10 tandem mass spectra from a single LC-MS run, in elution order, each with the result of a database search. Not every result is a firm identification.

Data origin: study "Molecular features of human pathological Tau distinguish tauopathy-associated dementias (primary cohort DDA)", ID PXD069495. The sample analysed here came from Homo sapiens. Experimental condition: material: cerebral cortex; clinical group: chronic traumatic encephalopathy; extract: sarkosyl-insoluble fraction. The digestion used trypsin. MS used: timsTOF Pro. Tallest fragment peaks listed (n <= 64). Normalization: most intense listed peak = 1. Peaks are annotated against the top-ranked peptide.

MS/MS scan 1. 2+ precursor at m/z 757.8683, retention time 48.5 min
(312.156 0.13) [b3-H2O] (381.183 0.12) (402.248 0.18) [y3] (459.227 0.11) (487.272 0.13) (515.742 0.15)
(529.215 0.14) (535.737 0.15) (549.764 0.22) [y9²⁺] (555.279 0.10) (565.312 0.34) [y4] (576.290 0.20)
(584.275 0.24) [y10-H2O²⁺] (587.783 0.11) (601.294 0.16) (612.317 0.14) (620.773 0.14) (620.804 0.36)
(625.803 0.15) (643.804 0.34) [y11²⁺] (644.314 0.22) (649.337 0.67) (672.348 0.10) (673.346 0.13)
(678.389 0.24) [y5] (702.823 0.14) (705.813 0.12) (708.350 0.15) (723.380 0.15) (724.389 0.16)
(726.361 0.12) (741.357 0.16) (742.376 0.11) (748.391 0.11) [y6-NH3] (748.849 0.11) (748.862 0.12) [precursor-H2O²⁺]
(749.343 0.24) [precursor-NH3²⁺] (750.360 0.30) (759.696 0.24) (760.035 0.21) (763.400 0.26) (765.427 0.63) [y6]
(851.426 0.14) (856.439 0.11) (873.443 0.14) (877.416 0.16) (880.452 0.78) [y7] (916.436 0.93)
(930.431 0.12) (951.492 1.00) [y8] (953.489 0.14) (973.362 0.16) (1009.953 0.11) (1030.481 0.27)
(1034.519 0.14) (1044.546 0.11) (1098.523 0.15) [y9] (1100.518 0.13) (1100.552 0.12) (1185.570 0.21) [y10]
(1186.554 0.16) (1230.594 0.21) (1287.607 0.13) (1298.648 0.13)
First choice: EVTSM[+15.9949]ADSLYNIR
Estimated probability: 0.99
Calculated mass: 1513.7083 Da
Error: +9.1 ppm
Taxon: Homo sapiens

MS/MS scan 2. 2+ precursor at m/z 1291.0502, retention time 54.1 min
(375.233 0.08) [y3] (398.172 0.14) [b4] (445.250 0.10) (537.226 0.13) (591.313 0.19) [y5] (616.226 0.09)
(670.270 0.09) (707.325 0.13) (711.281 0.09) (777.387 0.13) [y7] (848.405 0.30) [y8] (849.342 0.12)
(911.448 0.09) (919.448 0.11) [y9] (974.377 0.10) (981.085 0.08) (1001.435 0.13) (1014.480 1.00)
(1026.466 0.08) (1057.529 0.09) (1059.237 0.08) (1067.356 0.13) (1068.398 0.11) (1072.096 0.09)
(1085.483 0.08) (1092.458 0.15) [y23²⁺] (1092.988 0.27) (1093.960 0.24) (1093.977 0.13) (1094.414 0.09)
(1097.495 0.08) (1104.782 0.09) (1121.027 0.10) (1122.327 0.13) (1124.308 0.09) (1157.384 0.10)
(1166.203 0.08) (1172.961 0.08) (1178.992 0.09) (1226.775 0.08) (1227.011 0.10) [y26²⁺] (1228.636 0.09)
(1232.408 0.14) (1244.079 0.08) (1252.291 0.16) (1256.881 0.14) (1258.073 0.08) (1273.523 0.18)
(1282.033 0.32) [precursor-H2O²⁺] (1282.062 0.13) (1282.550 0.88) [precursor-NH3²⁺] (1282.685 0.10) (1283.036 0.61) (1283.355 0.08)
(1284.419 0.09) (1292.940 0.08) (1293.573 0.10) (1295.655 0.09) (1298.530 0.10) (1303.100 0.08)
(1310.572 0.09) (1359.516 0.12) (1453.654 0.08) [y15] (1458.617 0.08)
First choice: QPGDPSSGSAEDGADSGFAAADDTLSR
Estimated probability: 0.90
Calculated mass: 2580.0848 Da
Error: +0.4 ppm
Taxon: Homo sapiens

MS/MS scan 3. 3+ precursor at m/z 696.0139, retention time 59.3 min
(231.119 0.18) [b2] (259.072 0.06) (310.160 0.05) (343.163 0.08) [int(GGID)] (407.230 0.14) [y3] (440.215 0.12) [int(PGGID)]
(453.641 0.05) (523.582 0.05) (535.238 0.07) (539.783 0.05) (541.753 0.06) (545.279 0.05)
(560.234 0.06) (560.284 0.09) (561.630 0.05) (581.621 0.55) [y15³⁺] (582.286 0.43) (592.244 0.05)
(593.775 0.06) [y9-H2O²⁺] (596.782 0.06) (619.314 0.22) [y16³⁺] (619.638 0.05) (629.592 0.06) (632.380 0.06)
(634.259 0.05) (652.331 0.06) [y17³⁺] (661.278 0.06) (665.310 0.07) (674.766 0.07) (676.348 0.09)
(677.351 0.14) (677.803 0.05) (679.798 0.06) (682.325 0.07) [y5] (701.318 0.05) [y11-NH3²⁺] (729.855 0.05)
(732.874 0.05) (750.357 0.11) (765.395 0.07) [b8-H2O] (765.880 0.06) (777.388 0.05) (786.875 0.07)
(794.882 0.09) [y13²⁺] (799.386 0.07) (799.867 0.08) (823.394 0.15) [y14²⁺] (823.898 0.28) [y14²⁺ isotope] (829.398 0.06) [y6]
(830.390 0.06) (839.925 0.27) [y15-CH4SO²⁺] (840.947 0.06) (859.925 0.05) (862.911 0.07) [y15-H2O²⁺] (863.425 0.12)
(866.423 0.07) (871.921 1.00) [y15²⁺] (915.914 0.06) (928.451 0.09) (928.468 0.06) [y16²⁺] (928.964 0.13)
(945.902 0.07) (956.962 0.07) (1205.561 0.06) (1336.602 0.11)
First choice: MVIPGGIDVHTHFQM[+15.9949]PYK
Estimated probability: 0.90
Calculated mass: 2085.0176 Da
Error: +1.1 ppm
Taxon: Homo sapiens

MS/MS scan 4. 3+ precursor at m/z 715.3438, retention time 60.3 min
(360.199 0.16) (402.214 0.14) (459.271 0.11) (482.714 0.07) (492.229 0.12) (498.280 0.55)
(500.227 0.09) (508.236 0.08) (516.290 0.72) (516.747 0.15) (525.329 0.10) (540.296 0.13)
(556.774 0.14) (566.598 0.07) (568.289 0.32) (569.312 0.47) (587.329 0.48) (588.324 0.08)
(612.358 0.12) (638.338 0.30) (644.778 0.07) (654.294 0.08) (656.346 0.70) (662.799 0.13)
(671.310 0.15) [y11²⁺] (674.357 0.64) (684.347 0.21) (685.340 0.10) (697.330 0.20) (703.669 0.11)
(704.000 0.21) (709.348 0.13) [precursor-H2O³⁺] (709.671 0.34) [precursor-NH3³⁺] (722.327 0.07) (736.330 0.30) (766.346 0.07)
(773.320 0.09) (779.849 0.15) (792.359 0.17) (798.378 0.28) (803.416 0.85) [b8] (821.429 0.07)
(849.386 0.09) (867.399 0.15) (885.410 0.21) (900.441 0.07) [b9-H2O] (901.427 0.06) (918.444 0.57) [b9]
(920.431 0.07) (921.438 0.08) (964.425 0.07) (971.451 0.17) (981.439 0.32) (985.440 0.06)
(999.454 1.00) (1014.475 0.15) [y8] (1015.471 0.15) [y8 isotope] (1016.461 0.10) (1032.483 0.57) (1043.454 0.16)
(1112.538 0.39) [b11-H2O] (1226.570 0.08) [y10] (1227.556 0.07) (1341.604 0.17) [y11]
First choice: AALYVGDLDPDVTEDM[+15.9949]LYK
Estimated probability: 0.60
Lower-ranked matches: none of these - 0.40

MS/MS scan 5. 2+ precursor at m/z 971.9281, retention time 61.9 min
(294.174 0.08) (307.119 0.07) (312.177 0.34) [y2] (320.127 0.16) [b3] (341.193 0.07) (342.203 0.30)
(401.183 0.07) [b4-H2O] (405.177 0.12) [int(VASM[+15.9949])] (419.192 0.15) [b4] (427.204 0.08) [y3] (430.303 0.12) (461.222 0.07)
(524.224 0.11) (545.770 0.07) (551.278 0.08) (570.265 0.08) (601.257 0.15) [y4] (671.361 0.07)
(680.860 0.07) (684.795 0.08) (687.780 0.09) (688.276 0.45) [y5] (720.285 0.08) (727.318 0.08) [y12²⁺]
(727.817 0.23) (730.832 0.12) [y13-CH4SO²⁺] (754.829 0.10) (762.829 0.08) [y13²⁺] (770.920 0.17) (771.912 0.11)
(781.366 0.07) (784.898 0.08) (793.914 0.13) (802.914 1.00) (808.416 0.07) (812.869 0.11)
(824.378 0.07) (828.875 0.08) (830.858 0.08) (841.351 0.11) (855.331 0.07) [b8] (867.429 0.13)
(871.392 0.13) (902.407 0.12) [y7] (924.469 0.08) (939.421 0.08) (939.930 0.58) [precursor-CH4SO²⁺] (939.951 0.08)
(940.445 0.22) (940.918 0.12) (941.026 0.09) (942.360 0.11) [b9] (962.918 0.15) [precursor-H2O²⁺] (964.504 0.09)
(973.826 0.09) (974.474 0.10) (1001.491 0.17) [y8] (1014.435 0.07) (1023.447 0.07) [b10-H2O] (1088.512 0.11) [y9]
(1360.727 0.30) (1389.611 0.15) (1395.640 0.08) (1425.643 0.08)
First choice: GFDVASM[+15.9949]MSVTLSC[+71.0371]DHR
Estimated probability: 0.65
Lower-ranked matches: GFDVASMM[+15.9949]SVTLSC[+71.0371]DHR - 0.35
Taxon: Homo sapiens

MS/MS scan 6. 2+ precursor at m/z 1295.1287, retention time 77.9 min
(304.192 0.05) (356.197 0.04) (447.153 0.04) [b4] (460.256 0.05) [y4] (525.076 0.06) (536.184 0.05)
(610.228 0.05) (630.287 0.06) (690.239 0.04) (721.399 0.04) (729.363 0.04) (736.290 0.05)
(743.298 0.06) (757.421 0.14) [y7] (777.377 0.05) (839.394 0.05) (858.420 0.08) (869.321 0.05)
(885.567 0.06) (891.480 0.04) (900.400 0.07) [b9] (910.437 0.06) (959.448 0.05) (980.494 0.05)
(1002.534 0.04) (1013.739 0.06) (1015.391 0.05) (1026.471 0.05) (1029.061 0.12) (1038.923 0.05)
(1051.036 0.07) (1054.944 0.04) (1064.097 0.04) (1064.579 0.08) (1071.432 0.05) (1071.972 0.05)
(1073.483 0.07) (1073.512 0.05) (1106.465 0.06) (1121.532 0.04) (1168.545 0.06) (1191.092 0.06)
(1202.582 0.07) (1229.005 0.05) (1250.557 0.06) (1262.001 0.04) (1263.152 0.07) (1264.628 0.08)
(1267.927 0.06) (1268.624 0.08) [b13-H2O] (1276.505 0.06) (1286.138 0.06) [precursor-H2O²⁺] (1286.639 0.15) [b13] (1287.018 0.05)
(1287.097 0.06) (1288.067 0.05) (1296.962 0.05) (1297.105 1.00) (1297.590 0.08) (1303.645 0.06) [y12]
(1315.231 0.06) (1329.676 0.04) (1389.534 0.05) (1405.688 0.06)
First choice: DPSM[+15.9949]SPLGVATLTPSSTC[+71.0371]PSLVEGR
Estimated probability: 0.60
Lower-ranked matches: none of these - 0.40

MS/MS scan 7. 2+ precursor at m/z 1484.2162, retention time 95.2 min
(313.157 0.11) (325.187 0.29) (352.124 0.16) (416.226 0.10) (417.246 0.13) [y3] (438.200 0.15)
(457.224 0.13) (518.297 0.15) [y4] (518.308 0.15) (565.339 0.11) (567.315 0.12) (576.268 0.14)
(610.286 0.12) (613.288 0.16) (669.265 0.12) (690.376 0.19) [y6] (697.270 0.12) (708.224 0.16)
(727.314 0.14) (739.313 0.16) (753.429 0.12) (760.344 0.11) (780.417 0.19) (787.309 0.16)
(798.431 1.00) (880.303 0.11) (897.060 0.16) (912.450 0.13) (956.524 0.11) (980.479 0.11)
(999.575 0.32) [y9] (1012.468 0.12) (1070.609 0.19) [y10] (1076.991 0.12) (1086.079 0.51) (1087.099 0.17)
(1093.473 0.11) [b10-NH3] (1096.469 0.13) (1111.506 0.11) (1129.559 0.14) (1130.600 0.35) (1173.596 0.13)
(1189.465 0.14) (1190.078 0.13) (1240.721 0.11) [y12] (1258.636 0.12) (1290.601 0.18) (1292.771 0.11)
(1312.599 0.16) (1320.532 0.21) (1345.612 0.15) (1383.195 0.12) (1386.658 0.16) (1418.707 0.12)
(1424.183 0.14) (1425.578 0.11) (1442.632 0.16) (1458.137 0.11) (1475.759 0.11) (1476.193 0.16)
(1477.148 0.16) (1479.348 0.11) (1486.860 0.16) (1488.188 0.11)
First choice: FDDYQGSLLAGQC[+71.0371]EEAVAPLVTATIER
Estimated probability: 0.60
Lower-ranked matches: none of these - 0.40

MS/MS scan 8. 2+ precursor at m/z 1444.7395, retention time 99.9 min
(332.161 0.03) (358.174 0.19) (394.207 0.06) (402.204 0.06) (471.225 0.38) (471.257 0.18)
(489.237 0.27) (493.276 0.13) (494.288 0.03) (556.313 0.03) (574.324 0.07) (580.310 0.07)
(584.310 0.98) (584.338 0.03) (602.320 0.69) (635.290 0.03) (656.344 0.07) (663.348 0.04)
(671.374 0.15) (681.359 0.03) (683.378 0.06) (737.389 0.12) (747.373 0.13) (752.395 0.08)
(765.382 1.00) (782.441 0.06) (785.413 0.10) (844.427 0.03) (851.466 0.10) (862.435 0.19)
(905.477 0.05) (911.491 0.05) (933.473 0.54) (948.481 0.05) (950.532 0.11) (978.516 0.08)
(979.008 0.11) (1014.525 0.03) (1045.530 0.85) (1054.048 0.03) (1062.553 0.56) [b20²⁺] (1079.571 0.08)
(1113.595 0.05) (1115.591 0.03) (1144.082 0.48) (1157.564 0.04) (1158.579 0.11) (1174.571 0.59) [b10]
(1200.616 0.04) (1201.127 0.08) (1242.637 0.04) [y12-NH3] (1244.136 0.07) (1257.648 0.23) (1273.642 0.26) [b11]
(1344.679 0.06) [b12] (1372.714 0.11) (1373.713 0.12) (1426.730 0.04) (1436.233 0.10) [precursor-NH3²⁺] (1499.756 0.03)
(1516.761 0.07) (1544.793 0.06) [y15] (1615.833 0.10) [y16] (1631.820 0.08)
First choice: EEQPEFSLTLVALDGGSPPRSGTVM[+15.9949]VR
Estimated probability: 0.60
Lower-ranked matches: none of these - 0.40

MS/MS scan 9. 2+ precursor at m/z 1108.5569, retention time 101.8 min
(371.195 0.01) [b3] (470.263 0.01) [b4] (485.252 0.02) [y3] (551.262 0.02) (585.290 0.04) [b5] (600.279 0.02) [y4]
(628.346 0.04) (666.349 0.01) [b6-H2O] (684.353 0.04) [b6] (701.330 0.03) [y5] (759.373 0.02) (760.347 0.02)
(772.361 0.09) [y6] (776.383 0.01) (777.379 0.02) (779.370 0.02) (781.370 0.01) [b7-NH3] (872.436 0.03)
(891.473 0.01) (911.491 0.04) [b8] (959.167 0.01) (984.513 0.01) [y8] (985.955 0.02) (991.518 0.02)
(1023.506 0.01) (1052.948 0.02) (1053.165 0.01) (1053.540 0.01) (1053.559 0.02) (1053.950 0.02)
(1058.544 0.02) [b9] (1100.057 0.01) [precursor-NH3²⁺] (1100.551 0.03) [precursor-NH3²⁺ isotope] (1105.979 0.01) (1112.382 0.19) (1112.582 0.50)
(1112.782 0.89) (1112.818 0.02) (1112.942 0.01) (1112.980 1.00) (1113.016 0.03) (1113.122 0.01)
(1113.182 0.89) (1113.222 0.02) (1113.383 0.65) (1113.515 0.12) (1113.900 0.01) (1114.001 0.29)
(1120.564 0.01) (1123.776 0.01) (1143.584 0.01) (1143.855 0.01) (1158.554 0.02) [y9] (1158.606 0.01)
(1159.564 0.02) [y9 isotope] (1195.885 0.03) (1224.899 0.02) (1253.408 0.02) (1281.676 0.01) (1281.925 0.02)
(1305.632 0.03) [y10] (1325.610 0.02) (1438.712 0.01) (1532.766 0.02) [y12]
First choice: LEQVDVNLFC[+71.0371]LVATDFYR
Estimated probability: 0.90
Calculated mass: 2215.0983 Da
Error: +0.4 ppm
Taxon: Homo sapiens

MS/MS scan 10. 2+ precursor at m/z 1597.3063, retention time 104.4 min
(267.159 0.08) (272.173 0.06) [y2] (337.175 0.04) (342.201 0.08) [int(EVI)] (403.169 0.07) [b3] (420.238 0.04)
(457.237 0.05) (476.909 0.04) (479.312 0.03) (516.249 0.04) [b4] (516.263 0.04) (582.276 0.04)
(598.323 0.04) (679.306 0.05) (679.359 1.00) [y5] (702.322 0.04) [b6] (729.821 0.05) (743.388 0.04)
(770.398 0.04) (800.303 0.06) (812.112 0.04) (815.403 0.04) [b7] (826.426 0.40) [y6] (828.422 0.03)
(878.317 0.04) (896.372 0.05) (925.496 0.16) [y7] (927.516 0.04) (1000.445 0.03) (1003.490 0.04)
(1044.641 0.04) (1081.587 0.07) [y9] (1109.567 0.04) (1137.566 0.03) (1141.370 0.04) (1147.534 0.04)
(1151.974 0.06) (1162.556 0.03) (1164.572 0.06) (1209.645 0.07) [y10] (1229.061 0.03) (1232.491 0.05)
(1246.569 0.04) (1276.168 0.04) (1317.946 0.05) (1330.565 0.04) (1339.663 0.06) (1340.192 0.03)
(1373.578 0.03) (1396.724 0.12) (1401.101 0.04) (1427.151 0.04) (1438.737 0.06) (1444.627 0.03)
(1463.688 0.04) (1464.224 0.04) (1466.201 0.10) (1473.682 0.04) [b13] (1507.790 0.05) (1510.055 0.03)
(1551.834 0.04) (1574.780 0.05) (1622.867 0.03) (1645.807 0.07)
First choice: C[+71.0371]EVIEGLEDDTVVVALDLQGVVFPYFPR
Estimated probability: 0.90
Calculated mass: 3192.6053 Da
Error: -2.3 ppm
Taxon: Homo sapiens